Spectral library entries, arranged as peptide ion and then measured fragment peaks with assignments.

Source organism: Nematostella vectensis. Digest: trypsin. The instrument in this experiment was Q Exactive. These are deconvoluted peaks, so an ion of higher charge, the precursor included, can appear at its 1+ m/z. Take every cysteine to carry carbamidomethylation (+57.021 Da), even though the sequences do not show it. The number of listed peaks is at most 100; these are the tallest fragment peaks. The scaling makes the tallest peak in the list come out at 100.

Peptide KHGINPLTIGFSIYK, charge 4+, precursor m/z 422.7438
120.081 [96] Imm-F
124.040 [5]
129.066 [20]
129.102 [21] y1-H2O+
130.086 [10] y1-NH3+
136.076 [18] Imm-Y
141.066 [9]
147.113 [20] y1+
152.034 [21]
158.092 [5]
164.119 [3]
169.061 [37]
169.097 [5]
173.129 [12]
175.119 [22]
177.102 [11]
183.113 [14]
183.149 [10]
186.087 [48]
186.123 [15]
187.144 [7]
197.092 [4]
197.129 [3]
201.123 [8]
205.097 [4]
211.144 [4]
214.118 [26]
215.139 [7]
223.107 [4]
231.124 [3]
237.135 [8]
240.134 [6]
249.160 [5]
252.109 [15]
274.187 [8]
292.130 [5] int. GFS
292.166 [6] y2-H2O+
294.181 [7]
306.155 [3] b3-NH3+
310.177 [47] y2+
315.678 [9]
325.151 [6]
333.166 [5]
351.177 [7]
365.145 [5]
378.757 [3]
387.203 [3]
395.197 [3]
405.223 [5]
405.867 [3]
439.735 [9]
465.223 [5]
474.249 [4]
474.739 [3]
489.277 [4]
501.286 [5]
505.290 [5]
508.288 [4]
510.292 [32] y4+
518.309 [91]
532.788 [5]
533.281 [13] b5-NH3+
543.287 [3]
550.314 [10] b5+
564.288 [6]
595.318 [5]
598.298 [7]
601.273 [5]
601.371 [4]
615.325 [7]
618.377 [6]
632.350 [66]
647.364 [16] b6+
651.359 [6]
657.361 [9] y5+
675.319 [4]
714.383 [18] y6+
715.319 [6]
715.427 [5]
730.398 [5]
732.451 [12] a7+
748.410 [8]
760.447 [18] b7+
769.409 [100]
780.388 [3]
817.475 [5]
833.504 [9] a8+
843.485 [7] b8-H2O+
861.495 [25] b8+
868.478 [28]
879.452 [6]
899.496 [8]
965.497 [9]
982.522 [29]
993.490 [15]
1031.606 [9] b10+
1081.590 [43]
1191.641 [5]
1192.621 [22]
1232.618 [9]
Confidence: 0.99

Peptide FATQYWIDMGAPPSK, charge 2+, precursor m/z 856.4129
183.149 [4]
186.091 [5]
187.144 [12]
188.071 [4]
191.118 [5] a2+
197.128 [4]
201.124 [5]
209.103 [5]
212.103 [7]
213.087 [9]
215.139 [9]
216.135 [4] y2-H2O+
219.113 [11] b2+
228.134 [3]
230.077 [5]
230.113 [11]
242.150 [4]
243.134 [4]
249.123 [32]
260.197 [8]
277.118 [32]
300.155 [10]
302.151 [3] b3-H2O+
317.182 [3]
320.161 [3] b3+
331.197 [10] y3+
372.180 [4]
378.166 [5]
391.237 [20]
393.177 [4] y8-NH3++
410.240 [5] y4-H2O+
428.251 [80] y4+
430.204 [4] b4-H2O+
448.232 [8]
471.255 [5]
504.322 [14]
515.210 [4]
556.309 [8] y6+
563.257 [7]
567.266 [5]
576.254 [4]
593.286 [5]
611.282 [4] b5+
633.364 [11]
675.319 [4]
687.346 [12] y7+
690.303 [8]
708.319 [18]
726.323 [25]
731.327 [4]
744.384 [3]
762.406 [24]
784.340 [5]
797.356 [5] b6+
802.371 [27] y8+
838.386 [4]
839.405 [21]
875.495 [18]
885.388 [26]
903.409 [8]
910.446 [13] b7+
915.462 [22] y9+
920.385 [9]
990.529 [6]
991.516 [5]
995.504 [9]
1007.454 [4] b8-H2O+
1015.482 [4]
1026.457 [11]
1030.457 [8]
1047.540 [11]
1049.527 [4]
1060.467 [7]
1078.467 [25]
1080.495 [5]
1101.538 [27] y10+
1104.560 [50]
1125.529 [5]
1130.504 [3]
1135.503 [5]
1141.600 [6]
1143.495 [19]
1161.505 [60]
1179.514 [27]
1181.532 [4]
1205.456 [5]
1219.587 [26]
1221.576 [6]
1246.588 [4] y11-H2O+
1258.603 [7]
1264.598 [33] y11+
1274.586 [4]
1276.608 [100]
1292.628 [4]
1389.690 [17]
1781.812 [10]
1900.888 [5]
1928.878 [23]
2255.208 [11]
2274.033 [9]
Confidence: 0.99

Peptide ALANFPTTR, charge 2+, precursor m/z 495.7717
70.066 [4] Imm-P
72.081 [46]
72.085 [2]
84.045 [2]
84.081 [17]
86.097 [100] Imm-L/I
87.056 [2] Imm-N
88.040 [2]
101.071 [5]
101.108 [2]
102.055 [1]
110.071 [4]
112.087 [1] Imm-R-NH3
115.087 [5]
120.081 [11] Imm-F
129.102 [23]
130.086 [1]
131.081 [1]
133.043 [9]
136.076 [4]
141.066 [2]
143.081 [5]
143.118 [2]
147.113 [5]
157.097 [4]
157.134 [90] a2+
158.092 [2] y1-NH3+
167.093 [5]
169.060 [2]
169.097 [2]
173.129 [2]
175.119 [8] y1+
183.113 [1]
183.149 [5]
185.128 [57] b2+
186.087 [15] int. AN
187.107 [4]
187.144 [6]
199.181 [10]
201.123 [10]
211.144 [1]
215.102 [5]
215.139 [2]
219.111 [1]
227.174 [2]
234.122 [3]
237.638 [2] y4++
252.110 [2]
253.786 [1]
256.166 [9] b3+
261.159 [1]
266.160 [1]
287.176 [2]
288.134 [1]
291.168 [2]
311.170 [4] y5++
317.126 [2]
325.185 [5]
333.154 [5] int. ANF
348.188 [2]
355.233 [2]
370.207 [4] b4+
374.193 [2]
377.213 [6] y3+
385.185 [1]
389.150 [1]
416.176 [4]
418.686 [1]
419.224 [1]
444.262 [2]
457.240 [5] y4-NH3+
461.248 [2]
465.247 [2]
474.267 [67] y4+
488.283 [2]
490.263 [4]
500.246 [1] b5-NH3+
508.779 [1]
517.278 [1] b5+
519.251 [4]
529.263 [5]
606.340 [1]
621.333 [23] y5+
632.332 [2]
637.331 [5]
644.395 [2]
663.363 [5]
676.329 [4]
696.440 [3]
725.339 [1]
735.377 [25] y6+
748.361 [1]
765.417 [5]
776.429 [2]
789.387 [4] y7-NH3+
806.415 [49] y7+
836.355 [1]
891.472 [2]
893.382 [6]
991.593 [3]
Confidence: 0.99